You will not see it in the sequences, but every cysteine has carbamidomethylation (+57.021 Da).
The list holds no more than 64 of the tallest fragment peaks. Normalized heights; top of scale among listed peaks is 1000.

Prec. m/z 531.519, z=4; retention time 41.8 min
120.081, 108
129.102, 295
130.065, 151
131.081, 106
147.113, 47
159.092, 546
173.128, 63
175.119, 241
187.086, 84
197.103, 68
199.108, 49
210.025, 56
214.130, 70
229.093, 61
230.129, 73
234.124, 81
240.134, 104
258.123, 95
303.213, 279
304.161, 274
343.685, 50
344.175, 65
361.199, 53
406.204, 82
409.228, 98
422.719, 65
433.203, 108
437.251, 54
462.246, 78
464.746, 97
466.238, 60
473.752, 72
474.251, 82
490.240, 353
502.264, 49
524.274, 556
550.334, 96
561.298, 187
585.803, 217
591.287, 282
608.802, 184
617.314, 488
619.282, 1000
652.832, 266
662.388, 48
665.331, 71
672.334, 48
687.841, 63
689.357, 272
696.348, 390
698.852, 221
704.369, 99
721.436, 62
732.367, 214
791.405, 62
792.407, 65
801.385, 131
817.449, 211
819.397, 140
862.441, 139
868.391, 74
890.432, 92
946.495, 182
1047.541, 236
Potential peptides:
1. GRFEELSAWTEKQKEER | confident, 99%
PTMs: none | Matched intensity: 75% | Bonds covered: 15 of 16 | From protein: Optineurin (OPTN, Q96CV9) | Location: 67-83 | Taxon: Homo sapiens | Residues whose order the peaks leave open: G1-R2
Annotated peaks: y1+ (175.119); y2+ (304.161); y3+ (433.203); y4+ (561.298); y5+ (689.357); y6+ (817.449); y6++ (409.228); y7+ (946.495); y7++ (473.752); y8+ (1047.541); y8++ (524.274); y9++ (617.314); y10++ (652.832); y11++ (696.348); y12+++ (502.264); b2+ (214.130); b3+ (361.199); b4+ (490.240); b5+ (619.282); b6+ (732.367); b7+ (819.397); b8+ (890.432); y5-NH3+ (672.334); y7-H2O++ (464.746); y9-NH3++ (608.802); y11-NH3++ (687.841); b2-NH3+ (197.103); b3-NH3+ (344.175); b7-H2O+ (801.385); a4+ (462.246); a5+ (591.287); a6+ (704.369); a7+ (791.405); a8+ (862.441); internal-AW-CO (230.129); internal-AW (258.123); imm(F) (120.081); imm(W) (159.092); y7++ isotope (474.251)

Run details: Sample from Homo sapiens. Conditions of this sample: clinical group: histologically normal; time: fetal; material: ovary; extract: basic reversed-phase peptide fractionation; method: basic reversed-phase fractionation, LTQ Orbitrap Elite; fraction: 08. Proteolysis: trypsin. Frag. method: HCD.